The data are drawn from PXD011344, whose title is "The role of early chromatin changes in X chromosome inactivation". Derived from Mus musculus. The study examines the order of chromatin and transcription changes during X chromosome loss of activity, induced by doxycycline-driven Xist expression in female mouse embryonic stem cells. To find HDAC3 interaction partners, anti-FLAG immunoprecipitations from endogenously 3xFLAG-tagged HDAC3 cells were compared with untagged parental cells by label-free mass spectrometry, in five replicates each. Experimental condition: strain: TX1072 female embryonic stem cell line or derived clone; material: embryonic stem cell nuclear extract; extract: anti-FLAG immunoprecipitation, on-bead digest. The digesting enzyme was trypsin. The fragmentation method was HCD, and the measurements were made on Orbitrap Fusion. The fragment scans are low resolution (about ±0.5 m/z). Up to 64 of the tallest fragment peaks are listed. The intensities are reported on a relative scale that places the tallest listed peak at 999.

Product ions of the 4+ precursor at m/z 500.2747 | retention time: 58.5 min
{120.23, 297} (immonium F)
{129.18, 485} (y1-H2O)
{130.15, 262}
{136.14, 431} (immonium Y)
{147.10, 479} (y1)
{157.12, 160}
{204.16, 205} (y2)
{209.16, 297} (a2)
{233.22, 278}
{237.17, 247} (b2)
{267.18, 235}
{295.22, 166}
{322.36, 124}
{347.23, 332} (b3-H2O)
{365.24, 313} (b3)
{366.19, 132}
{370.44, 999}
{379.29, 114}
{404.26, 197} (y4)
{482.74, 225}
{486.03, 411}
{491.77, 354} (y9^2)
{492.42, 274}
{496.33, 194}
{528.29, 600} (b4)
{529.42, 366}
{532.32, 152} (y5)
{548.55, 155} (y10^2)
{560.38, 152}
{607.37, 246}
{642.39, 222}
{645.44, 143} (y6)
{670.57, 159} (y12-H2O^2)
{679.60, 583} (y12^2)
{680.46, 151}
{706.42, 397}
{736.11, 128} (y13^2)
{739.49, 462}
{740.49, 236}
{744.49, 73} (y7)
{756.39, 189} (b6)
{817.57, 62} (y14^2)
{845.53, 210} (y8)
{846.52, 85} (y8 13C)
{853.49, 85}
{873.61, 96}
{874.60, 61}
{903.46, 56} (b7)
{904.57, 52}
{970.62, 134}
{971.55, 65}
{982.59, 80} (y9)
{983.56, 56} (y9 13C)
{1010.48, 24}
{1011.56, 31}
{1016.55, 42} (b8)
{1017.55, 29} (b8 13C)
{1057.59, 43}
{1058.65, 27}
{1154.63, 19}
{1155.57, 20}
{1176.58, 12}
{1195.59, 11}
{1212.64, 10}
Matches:
* HVQYLDFLHTVIKAEGK (prob. 99%)
Modified residues: none | Molecular formula: C93H144N24O25 | Monoisotopic mass: 1997.0734 Da | Precursor mass error: -1.9 ppm | Share of listed intensity explained: 50% | From protein: Inositol 1,4,5-trisphosphate-gated calcium channel ITPR3 (Itpr3, P70227) | Location: 1296-1312 | Taxon: Mus musculus | Precursor neutral mass: 1997.070 Da